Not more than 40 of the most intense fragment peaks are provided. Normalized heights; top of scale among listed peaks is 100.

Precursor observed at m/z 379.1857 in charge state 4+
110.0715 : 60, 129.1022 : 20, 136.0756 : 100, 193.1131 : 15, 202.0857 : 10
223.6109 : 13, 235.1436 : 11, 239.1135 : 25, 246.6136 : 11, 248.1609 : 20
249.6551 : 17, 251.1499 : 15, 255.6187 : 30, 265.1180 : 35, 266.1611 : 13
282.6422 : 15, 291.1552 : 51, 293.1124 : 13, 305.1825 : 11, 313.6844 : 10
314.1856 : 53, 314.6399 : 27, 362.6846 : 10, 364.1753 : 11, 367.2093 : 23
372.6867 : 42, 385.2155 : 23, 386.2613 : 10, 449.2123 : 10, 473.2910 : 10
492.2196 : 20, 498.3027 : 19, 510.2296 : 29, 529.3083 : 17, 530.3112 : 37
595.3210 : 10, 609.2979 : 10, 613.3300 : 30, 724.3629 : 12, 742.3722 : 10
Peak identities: 248.16 (y2); 385.22 (y3); 193.11 (y3(2+)); 498.30 (y4); 249.66 (y4(2+)); 613.33 (y5); 742.37 (y6); 266.16 (b2); 510.23 (b4); 255.62 (b4(2+)); 609.30 (b5); 129.10 (y1-H2O); 595.32 (y5-H2O); 724.36 (y6-H2O); 362.68 (y6-H2O(2+)); 492.22 (b4-H2O); 246.61 (b4-H2O(2+)); 367.21 (a3); 239.11 (int(HT)); 251.15 (int(LH)); 265.12 (int(YE-CO)); 293.11 (int(YE)); 110.07 (H immonium); 136.08 (Y immonium)
Proposed peptide: HKEDVYEN(+0.98)LHTK
Confidence: 99%
Other possibilities: nothing close
PTMs: deamidation on N8
Cleavages seen: 8 of 11
Species: Homo sapiens

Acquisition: This one is from Homo sapiens. Digestion: trypsin. Fragmentation used: HCD.